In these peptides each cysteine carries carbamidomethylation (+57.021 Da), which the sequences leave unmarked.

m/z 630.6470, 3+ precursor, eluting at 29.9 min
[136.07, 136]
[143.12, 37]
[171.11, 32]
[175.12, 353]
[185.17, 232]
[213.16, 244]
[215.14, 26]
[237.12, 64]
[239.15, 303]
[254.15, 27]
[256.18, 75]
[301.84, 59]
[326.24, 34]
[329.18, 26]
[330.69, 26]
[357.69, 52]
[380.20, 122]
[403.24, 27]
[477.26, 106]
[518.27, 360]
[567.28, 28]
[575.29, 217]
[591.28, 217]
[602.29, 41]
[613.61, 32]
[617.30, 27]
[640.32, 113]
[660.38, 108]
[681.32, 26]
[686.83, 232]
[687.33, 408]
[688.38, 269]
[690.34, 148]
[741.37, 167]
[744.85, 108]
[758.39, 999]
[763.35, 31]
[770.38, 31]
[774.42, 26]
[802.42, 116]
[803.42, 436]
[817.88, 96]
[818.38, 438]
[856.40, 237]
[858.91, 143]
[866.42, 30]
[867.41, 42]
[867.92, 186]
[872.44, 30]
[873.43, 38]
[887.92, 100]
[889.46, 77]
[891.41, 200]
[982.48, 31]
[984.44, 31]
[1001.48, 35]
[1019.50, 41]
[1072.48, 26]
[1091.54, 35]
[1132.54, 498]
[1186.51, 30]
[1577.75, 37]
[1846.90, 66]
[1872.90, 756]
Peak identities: y1 (175.12), y4(2+) (329.18), y5 (758.39), y6 (873.43), y7 (1001.48), y11(2+) (686.83), y13(2+) (817.88), b2 (256.18), b3 (403.24), b4 (518.27), b5 (575.29), b6 (688.38), b7 (802.42), b8 (889.46), b10 (1132.54), b11(2+) (617.30), y3-NH3 (477.26), y4-NH3 (640.32), y5-NH3 (741.37), y6-NH3 (856.40), y7-NH3 (984.44), b2-NH3 (239.15), b8-NH3 (872.44), a6 (660.38), int GI-CO (143.12), int GI (171.11), immonium Y (136.07)
Likeliest peptide: VRFDGINSQDTYYRR
Confidence in the match: high
Modifications: none; Error: +0.6 ppm; Share of listed intensity explained: 51%; Bonds covered: 11 of 14; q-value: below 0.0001; Order not shown by the fragments: V1-R2, Y12-R14

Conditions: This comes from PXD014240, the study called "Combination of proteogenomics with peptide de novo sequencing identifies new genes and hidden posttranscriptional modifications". Organism(s): Sordaria macrospora. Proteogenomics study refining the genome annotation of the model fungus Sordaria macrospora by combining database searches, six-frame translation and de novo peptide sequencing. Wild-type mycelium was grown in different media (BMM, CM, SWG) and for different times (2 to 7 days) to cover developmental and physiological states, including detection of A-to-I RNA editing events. The sample: strain: R19027 (wild type); genotype: wild type; genome: PRJNA391581; material: mycelium; time: 7 days; medium: BMM liquid medium; method: trypsin digestion, pH 8. The digestion used trypsin.